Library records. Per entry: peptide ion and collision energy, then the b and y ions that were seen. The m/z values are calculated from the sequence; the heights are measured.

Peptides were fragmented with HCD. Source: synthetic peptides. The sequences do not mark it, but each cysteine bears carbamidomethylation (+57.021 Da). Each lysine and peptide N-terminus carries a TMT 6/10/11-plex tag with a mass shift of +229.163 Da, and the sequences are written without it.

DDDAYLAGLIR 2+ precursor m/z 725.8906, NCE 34
175.119  35 y1 / 345.197  100 b1 / 458.309  6 y4 / 460.224  16 b2 / 529.346  5 y5 /
575.251  46 b3 / 642.430  3 y6 / 646.288  7 b4 / 805.493  4 y7 / 809.352  20 b5 /
876.530  53 y8 / 922.436  14 b6 / 991.557  23 y9 / 993.473  10 b7 / 1050.494  25 b8 /
1106.584  69 y10 / 1163.578  14 b9 / 1276.662  9 b10

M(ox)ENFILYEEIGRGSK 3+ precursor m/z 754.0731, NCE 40
338.719  5 y4++ / 367.230  7 y5++ / 376.276  66 y1 / 377.206  11 b1 / 423.772  53 y6++ /
463.308  24 y2 / 488.293  46 y7++ / 506.248  4 b2 / 520.329  100 y3 / 552.814  5 y8++ /
620.291  18 b3 / 634.346  19 y9++ / 690.888  20 y10++ / 747.430  16 y11++ / 767.360  28 b4 /
820.964  18 y12++ / 846.536  19 y6 / 877.986  19 y13++ / 880.444  18 b5 / 942.507  19 y14++ /
975.578  16 y7 / 993.528  11 b6 / 1104.621  22 y8 / 1267.684  35 y9 / 1380.768  41 y10 /
1493.853  9 y11 / 1884.936  12 b14

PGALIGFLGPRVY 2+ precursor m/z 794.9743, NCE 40
182.081  5 y1 / 281.150  6 y2 / 327.223  4 b1 / 384.244  44 b2 / 437.251  2 y3 /
455.282  100 b3 / 534.303  19 y4 / 568.366  89 b4 / 591.325  26 y5 / 654.903  29 b11++ /
681.450  41 b5 / 704.409  15 y6 / 738.471  72 b6 / 851.477  7 y7 / 885.540  52 b7 /
908.499  30 y8 / 998.624  21 b8 / 1021.583  17 y9 / 1055.645  15 b9 / 1134.667  16 y10 /
1152.698  2 b10 / 1205.704  12 y11 / 1262.726  14 y12